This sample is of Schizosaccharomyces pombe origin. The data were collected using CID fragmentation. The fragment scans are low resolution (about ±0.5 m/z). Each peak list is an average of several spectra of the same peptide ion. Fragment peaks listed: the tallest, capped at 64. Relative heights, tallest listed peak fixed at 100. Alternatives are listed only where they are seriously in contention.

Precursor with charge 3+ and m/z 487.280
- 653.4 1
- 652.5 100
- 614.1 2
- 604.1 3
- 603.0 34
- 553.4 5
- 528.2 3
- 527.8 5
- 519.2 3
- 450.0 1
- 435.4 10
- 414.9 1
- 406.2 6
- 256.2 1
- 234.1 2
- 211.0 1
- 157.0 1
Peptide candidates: {"GVVVRPGYILGDSK": "99%"}
Mods: none
Elemental formula: C66H110N18O19
Theoretical neutral mass: 1458.8195 Da
Matched intensity: 91%
Bond coverage: 6 of 13
Protein match: L-2-aminoadipate reductase (lys1, P40976)
Stretches of unproven order: G1-V2, R5-I9, G11-D12, S13-K14
Assignments: 234.1: y2, 406.2: y4, 435.4: y12+++, 519.2: y5, 527.8: b10++, 553.4: y10++, 603.0: y11++, 652.5: y12++